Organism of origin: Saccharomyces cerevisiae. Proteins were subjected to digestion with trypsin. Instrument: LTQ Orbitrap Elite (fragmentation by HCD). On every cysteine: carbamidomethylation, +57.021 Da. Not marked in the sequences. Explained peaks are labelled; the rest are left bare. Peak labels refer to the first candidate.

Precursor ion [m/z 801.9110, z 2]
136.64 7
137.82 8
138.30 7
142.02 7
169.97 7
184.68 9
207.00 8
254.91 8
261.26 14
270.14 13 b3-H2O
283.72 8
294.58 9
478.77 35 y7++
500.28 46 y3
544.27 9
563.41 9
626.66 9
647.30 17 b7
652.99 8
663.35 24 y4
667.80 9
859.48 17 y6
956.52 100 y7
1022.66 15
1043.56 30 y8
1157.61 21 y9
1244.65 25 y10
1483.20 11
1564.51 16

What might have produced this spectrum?
SSLASNSPPVYPK(+100.02)R, probability 0.99

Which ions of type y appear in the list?
y3, y4, y6, y7, y8, y9 and y10.

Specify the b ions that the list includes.
b7.